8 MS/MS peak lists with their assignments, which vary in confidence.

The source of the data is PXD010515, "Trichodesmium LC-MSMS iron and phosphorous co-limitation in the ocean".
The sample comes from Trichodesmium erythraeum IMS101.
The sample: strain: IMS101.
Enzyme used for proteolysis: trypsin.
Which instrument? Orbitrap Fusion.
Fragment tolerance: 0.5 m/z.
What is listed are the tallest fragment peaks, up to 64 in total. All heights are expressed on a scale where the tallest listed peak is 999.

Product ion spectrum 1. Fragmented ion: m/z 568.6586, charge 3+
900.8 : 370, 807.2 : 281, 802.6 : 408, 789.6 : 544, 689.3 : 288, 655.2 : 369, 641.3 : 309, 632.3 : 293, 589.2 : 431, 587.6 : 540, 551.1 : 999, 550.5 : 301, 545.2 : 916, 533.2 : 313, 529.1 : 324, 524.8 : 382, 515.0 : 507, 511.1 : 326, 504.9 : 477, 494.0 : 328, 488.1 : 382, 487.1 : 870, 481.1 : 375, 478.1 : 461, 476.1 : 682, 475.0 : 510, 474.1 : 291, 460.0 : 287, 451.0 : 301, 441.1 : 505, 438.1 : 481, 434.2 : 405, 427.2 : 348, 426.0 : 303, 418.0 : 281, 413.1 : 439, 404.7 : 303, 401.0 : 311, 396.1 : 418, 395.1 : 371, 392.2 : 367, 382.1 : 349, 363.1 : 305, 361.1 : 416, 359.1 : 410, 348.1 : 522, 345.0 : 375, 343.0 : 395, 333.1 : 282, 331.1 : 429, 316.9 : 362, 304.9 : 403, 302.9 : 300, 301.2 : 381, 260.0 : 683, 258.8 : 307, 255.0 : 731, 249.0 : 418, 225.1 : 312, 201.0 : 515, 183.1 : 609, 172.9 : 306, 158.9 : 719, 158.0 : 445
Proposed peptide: IAPLFEPFTVLTDIK
Chance of being right: 90%
Explained intensity: 10%
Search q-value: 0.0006
Order taken from the database: I1-L4, F5-V10, T12-D13, I14-K15
Peak assignments: y2 = 260.0 | b4 or y7 2+ = 395.1 | y8-H2O 2+ or y8-NH3 2+ = 460.0 | y4 = 476.1 | y5 = 589.2 | y11 2+ = 655.2

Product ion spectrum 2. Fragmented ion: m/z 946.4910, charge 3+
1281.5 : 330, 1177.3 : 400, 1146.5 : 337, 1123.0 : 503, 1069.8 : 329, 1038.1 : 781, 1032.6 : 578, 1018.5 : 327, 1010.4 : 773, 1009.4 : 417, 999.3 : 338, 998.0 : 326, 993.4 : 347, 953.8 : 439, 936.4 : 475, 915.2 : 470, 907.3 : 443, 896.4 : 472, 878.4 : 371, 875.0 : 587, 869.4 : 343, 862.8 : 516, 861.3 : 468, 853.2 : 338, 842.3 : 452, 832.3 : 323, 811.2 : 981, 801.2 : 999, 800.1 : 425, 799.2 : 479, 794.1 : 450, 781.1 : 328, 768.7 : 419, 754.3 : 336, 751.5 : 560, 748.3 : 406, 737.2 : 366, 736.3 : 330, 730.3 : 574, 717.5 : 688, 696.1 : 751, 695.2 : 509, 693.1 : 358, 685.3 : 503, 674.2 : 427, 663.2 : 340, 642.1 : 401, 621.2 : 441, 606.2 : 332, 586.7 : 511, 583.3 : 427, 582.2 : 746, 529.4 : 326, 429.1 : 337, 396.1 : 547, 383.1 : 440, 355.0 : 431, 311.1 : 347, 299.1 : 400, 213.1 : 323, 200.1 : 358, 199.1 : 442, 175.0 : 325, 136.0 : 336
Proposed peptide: IREELPGC[+57.0215]HIMLGVSNVSFGLNPAAR
Chance of being right: 45%
Peak assignments: y1 = 175.0 | y14 2+ = 695.2 | y15 2+ = 751.5 | b13 2+ = 754.3 | b17 2+ = 953.8

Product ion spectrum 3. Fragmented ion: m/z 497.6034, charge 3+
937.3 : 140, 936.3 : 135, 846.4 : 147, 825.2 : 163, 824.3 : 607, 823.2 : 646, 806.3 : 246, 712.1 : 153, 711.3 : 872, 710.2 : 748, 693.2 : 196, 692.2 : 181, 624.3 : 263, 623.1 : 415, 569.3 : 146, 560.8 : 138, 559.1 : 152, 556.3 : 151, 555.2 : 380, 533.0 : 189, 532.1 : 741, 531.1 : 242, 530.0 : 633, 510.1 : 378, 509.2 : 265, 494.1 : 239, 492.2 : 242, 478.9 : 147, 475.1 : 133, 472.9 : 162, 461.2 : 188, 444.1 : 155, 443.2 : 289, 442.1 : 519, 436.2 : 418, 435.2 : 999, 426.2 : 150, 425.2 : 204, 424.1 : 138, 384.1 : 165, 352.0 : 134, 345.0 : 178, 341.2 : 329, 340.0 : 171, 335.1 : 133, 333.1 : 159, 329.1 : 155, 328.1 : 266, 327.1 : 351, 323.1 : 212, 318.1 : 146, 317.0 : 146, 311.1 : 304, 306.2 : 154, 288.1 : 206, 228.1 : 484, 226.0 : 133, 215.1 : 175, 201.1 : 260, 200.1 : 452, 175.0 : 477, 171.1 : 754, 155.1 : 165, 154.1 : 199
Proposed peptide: NLVDIILSNNGYR
Chance of being right: 99%
Explained intensity: 36%
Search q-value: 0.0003
Order taken from the database: N1-L2, N10-Y12
Peak assignments: y1 = 175.0 | a2 = 200.1 | b2 = 228.1 | b3 = 327.1 | b6 2+ = 335.1 | b4-H2O = 424.1 | b8 2+ = 435.2 | b4 = 442.1 | y4 = 509.2 | b5 = 555.2 | b5 13C = 556.3 | y5 = 623.1 | y6-NH3 = 693.2 | y6 = 710.2 | y7-NH3 = 806.3 | y7 = 823.2 | y8 = 936.3

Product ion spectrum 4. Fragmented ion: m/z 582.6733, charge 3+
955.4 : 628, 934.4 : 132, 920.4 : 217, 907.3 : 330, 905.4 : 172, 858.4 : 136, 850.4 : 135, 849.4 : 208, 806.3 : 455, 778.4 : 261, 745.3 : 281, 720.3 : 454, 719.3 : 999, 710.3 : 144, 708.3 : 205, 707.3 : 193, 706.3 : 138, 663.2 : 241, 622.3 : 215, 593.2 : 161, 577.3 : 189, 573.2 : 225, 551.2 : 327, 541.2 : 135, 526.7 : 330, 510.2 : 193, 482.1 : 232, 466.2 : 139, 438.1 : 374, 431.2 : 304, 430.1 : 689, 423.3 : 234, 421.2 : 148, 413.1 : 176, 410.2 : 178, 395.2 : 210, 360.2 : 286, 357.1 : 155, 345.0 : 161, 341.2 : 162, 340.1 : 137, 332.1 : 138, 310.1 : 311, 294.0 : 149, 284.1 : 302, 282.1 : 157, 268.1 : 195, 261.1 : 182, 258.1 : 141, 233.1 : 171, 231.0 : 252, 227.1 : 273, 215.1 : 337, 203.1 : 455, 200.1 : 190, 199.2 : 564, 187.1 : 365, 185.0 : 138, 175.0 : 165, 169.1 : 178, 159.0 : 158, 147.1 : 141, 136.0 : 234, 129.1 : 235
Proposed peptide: ILTISPTITSPAIQYK
Chance of being right: 99%
Explained intensity: 33%
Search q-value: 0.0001
Order taken from the database: T3-I8
Peak assignments: imm. Y = 136.0 | y1 = 147.1 | a2 = 199.2 | b2 = 227.1 | y2 = 310.1 | y6 2+ = 360.2 | y3 = 438.1 | b5-H2O = 510.2 | y4 = 551.2 | y5 = 622.3 | b7-H2O = 708.3 | y6 = 719.3 | y6 13C = 720.3 | y7 = 806.3 | y8 = 907.3

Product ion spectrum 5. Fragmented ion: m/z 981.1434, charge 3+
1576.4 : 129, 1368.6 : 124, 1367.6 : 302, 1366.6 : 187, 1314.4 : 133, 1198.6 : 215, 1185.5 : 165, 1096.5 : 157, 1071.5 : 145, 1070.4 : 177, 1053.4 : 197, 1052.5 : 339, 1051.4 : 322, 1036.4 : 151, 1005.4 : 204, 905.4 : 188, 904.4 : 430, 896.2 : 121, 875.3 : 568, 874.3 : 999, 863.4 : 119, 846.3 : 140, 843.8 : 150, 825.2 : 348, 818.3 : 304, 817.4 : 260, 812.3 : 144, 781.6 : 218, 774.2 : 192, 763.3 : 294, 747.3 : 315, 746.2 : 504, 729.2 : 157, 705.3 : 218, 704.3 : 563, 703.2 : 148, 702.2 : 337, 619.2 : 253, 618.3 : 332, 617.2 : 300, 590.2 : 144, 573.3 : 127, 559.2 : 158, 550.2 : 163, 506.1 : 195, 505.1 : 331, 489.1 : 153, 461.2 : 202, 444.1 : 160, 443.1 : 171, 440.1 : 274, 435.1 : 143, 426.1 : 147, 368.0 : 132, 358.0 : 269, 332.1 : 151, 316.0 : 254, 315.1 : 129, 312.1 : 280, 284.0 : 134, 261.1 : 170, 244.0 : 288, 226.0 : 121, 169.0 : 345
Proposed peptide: HGYFLQQPVDQFDPAFFSISGVEANK
Chance of being right: 99%
Explained intensity: 56%
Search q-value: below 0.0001
Order taken from the database: H1-Y3, P8-V9, Q11-D13, P14-A15, G21-V22, N25-K26
Peak assignments: y2-NH3 = 244.0 | y2 = 261.1 | y3-NH3 = 315.1 | y3 = 332.1 | b3 = 358.0 | y4-H2O = 443.1 | y4 = 461.2 | b4 = 505.1 | a5 = 590.2 | y6 = 617.2 | b5 = 618.3 | y7 = 704.3 | y7 13C = 705.3 | b6-NH3 = 729.2 | b6 = 746.2 | b6 13C = 747.3 | y8 = 817.4 | a7 = 846.3 | b15-H2O 2+ = 863.4 | b7 = 874.3 | b7 13C = 875.3 | y9 = 904.4 | y9 13C = 905.4 | y10 = 1051.4 | b9-H2O = 1052.5 | b9 = 1070.4 | b9 13C = 1071.5 | b10 = 1185.5 | y11 = 1198.6 | y13 = 1366.6

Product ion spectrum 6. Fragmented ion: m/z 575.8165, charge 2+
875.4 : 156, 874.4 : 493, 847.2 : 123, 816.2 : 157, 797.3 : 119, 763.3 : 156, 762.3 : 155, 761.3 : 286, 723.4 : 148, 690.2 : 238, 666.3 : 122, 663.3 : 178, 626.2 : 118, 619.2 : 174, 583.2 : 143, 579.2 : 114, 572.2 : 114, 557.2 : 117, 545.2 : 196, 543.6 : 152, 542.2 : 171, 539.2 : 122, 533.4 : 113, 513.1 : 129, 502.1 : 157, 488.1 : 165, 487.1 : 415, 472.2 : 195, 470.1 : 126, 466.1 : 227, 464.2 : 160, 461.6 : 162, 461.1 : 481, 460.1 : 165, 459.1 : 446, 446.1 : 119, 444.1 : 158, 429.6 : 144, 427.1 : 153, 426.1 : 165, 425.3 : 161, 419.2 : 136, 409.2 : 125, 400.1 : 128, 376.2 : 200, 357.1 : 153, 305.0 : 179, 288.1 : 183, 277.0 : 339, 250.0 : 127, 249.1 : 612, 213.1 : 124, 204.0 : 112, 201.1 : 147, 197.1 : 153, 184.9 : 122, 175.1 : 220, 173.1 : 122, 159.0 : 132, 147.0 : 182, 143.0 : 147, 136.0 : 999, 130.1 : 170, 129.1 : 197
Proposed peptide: YLLATQQWK
Chance of being right: 99%
Explained intensity: 27%
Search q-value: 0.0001
Order taken from the database: Y1-L2, A4-Q6, Q7-W8
Peak assignments: y1 = 147.0 | imm. W = 159.0 | a2 = 249.1 | b2 = 277.0 | y3-NH3 = 444.1 | y3 = 461.1 | y4-NH3 = 572.2 | y5 or b6 = 690.2 | y6 = 761.3 | y6 13C = 762.3 | y7 = 874.4 | y7 13C = 875.4

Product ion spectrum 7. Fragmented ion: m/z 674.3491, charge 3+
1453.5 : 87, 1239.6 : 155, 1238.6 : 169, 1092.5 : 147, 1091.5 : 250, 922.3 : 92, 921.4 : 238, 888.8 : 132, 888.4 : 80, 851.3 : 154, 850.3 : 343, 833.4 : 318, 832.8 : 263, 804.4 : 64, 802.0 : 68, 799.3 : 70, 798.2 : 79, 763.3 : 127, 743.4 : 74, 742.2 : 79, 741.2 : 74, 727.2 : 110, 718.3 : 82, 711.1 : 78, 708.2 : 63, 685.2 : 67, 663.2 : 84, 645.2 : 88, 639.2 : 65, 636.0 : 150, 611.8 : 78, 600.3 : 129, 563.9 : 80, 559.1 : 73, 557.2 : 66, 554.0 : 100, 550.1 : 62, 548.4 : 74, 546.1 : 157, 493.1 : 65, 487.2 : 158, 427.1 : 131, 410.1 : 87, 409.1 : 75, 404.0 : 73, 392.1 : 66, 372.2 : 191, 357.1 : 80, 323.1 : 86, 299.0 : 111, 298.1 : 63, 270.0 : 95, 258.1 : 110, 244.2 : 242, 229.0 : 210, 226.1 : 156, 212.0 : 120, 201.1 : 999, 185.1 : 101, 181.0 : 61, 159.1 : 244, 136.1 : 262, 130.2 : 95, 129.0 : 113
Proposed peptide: DIQPNSQFGLASYIDKPK
Chance of being right: 99%
Explained intensity: 60%
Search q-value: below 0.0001
Order taken from the database: P4-N5, S6-Q7, G9-L10, P17-K18
Peak assignments: y1-H2O = 129.0 | imm. Y = 136.1 | a2 = 201.1 | y2-H2O = 226.1 | b2 = 229.0 | y2 = 244.2 | b3 = 357.1 | y3 = 372.2 | b7 2+ = 392.1 | y4 = 487.2 | y10 2+ = 546.1 | y5 = 600.3 | y17 3+ = 636.0 | b13 2+ = 711.1 | y13-H2O 2+ = 718.3 | y13 2+ = 727.2 | y6 = 763.3 | y15 2+ = 832.8 | y7 = 850.3 | y7 13C = 851.3 | y16-NH3 2+ or y16-H2O 2+ = 888.4 | y8 = 921.4 | y8 13C = 922.3 | y10 = 1091.5 | y10 13C = 1092.5 | y11 = 1238.6 | y11 13C = 1239.6

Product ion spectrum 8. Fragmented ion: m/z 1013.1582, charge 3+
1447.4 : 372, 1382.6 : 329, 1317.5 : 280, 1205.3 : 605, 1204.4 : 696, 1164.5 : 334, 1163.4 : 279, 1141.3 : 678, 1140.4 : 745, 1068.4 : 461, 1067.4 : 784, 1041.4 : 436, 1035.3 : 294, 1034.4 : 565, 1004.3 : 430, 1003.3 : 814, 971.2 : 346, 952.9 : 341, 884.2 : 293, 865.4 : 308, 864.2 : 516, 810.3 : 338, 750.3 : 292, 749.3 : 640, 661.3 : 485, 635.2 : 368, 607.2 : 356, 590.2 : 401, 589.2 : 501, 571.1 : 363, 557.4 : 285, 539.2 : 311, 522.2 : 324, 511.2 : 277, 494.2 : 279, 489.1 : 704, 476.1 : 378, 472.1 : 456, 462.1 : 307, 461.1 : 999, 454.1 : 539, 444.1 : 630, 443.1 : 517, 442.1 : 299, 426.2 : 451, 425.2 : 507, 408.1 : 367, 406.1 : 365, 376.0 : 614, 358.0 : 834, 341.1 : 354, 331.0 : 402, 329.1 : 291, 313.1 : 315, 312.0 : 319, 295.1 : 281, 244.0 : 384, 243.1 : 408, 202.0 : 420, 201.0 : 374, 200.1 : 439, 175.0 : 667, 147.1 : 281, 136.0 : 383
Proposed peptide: SSSNIYNQSLIASLIEIHGM[+15.9949]SDAEGWAK
Chance of being right: 90%
Explained intensity: 32%
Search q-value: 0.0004
Order taken from the database: S3-N4, Y6-E16, G19-D22, A23-E24, G25-A27
Peak assignments: imm. Y = 136.0 | y1 = 147.1 | b2 = 175.0 | y2-H2O = 200.1 | b4-H2O = 358.0 | b4 = 376.0 | y4-H2O = 443.1 | y4 = 461.1 | y4 13C = 462.1 | b5 = 489.1 | y6 = 661.3 | y10 = 1067.4 | y10 13C = 1068.4 | y11 = 1204.4 | y11 13C = 1205.3 | y12 = 1317.5